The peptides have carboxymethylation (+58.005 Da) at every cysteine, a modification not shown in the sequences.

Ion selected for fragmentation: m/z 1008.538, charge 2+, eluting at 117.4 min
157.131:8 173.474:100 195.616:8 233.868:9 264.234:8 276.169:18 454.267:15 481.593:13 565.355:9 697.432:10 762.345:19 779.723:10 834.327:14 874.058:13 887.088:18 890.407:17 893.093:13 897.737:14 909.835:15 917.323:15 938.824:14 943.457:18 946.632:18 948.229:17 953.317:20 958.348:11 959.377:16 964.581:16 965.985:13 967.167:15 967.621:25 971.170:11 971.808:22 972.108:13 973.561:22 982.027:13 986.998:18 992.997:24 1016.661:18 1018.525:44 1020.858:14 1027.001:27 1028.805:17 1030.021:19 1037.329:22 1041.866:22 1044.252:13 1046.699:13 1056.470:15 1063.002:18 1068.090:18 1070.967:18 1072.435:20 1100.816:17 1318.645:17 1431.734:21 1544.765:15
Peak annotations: 276.169 y2 +TR, 762.345 y6, 890.407 y7 +Q, 1318.645 y11, 1431.734 y12 +L, 454.267 b5-H2O
Candidate: SVATLILDSLLQCPIDTR
How sure: high
Mods: only the fixed ones | Formula: C87H150N22O30S

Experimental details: Sampled organism(s): Mus musculus. Experimental condition: material: CD4+ T cells. Peptides were generated by digestion with trypsin. The measurements were made on Orbitrap Fusion.